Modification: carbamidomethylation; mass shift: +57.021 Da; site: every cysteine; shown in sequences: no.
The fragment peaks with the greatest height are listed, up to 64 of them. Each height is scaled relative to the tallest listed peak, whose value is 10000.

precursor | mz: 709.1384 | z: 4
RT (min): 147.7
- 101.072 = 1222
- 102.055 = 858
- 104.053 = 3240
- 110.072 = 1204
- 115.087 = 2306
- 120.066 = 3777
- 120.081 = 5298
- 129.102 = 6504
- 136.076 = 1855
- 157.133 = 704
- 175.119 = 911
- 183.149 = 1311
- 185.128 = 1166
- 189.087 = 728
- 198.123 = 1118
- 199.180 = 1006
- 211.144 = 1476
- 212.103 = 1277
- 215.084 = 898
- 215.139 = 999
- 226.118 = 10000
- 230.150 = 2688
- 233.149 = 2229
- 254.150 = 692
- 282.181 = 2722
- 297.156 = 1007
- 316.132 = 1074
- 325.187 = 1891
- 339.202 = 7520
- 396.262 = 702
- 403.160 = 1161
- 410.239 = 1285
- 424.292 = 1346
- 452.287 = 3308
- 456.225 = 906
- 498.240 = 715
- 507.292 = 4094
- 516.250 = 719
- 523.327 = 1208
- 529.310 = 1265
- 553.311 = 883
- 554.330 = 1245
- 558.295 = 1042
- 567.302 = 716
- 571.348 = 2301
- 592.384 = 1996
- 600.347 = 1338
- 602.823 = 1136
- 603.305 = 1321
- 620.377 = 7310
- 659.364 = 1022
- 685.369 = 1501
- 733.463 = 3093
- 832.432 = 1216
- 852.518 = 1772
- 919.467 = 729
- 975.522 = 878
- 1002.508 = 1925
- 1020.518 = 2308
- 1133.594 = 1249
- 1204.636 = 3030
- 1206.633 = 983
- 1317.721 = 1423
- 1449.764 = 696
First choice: TKPNLMFSTLAIMSTMTLPLAPQLIT
ID confidence: 99%
Molecular formula: C128H217N29O36S3 | Neutral mass: 2832.524 Da | Residues the ladder does not order: T1-K2, P3-L5, M13-L18, P19-A21, P22-L24
Identified fragments:
- 101.072 = 1222 = imm(Q)
- 102.055 = 858 = y1-H2O
- 104.053 = 3240 = imm(M)
- 110.072 = 1204 = unknown
- 115.087 = 2306 = unknown
- 120.066 = 3777 = y1
- 120.081 = 5298 = imm(F)
- 129.102 = 6504 = unknown
- 136.076 = 1855 = unknown
- 157.133 = 704 = unknown
- 175.119 = 911 = unknown
- 183.149 = 1311 = unknown
- 185.128 = 1166 = unknown
- 189.087 = 728 = unknown
- 198.123 = 1118 = unknown
- 199.180 = 1006 = unknown
- 211.144 = 1476 = unknown
- 212.103 = 1277 = unknown
- 215.084 = 898 = unknown
- 215.139 = 999 = y2-H2O
- 226.118 = 10000 = unknown
- 230.150 = 2688 = b2
- 233.149 = 2229 = y2
- 254.150 = 692 = unknown
- 282.181 = 2722 = int PLA
- 297.156 = 1007 = int APQ
- 316.132 = 1074 = unknown
- 325.187 = 1891 = int PNL
- 339.202 = 7520 = int PQL
- 396.262 = 702 = unknown
- 403.160 = 1161 = unknown
- 410.239 = 1285 = int LAPQ
- 424.292 = 1346 = unknown
- 452.287 = 3308 = int PQLI
- 456.225 = 906 = int PNLM
- 498.240 = 715 = unknown
- 507.292 = 4094 = int PLAPQ
- 516.250 = 719 = unknown
- 523.327 = 1208 = unknown
- 529.310 = 1265 = unknown
- 553.311 = 883 = unknown
- 554.330 = 1245 = b5
- 558.295 = 1042 = b10-H2O 2+
- 567.302 = 716 = b10 2+
- 571.348 = 2301 = y5
- 592.384 = 1996 = unknown
- 600.347 = 1338 = unknown
- 602.823 = 1136 = b11 2+
- 603.305 = 1321 = unknown
- 620.377 = 7310 = int PLAPQL
- 659.364 = 1022 = b12 2+
- 685.369 = 1501 = b6
- 733.463 = 3093 = unknown
- 832.432 = 1216 = b7
- 852.518 = 1772 = y8
- 919.467 = 729 = b8
- 975.522 = 878 = unknown
- 1002.508 = 1925 = b9-H2O
- 1020.518 = 2308 = b9
- 1133.594 = 1249 = b10
- 1204.636 = 3030 = b11
- 1206.633 = 983 = unknown
- 1317.721 = 1423 = b12
- 1449.764 = 696 = unknown

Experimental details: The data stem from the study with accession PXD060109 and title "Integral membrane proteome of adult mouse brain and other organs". The sample material stems from Mus musculus. Experimental condition: genotype: wild type; material: heart; extract: integral membrane fraction (carbonate-extracted); time: adult. enzyme=trypsin.